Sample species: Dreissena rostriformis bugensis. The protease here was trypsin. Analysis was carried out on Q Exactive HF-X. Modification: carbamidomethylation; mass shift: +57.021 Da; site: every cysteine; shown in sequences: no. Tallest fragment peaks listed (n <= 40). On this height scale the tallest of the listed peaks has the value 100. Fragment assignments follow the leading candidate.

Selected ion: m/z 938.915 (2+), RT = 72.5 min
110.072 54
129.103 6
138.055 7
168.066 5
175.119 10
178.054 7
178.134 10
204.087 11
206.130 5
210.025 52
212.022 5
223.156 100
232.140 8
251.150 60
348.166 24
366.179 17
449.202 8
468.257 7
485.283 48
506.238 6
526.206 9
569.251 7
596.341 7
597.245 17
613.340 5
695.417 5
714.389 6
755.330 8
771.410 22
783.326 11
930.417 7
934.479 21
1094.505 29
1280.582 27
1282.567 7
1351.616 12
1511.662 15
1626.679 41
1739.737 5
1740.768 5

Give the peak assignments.
175.119 = y(1)+, 232.140 = y(2)+, 485.283 = y(5)+, 613.340 = y(6)+, 714.389 = y(7)+, 771.410 = y(8)+, 934.479 = y(9)+, 1094.505 = y(10)+, 1280.582 = y(11)+, 1351.616 = y(12)+, 1511.662 = y(13)+, 1626.679 = y(14)+, 251.150 = b(2)+, 366.179 = b(3)+, 526.206 = b(4)+, 597.245 = b(5)+, 783.326 = b(6)+, 468.257 = y(5)-NH3+, 348.166 = b(3)-H2O+, 223.156 = a(2)+, 569.251 = a(5)+, 755.330 = a(6)+, 110.072 = H immonium

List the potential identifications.
HIDCAWCYGTQPGVGR (prob. 99%)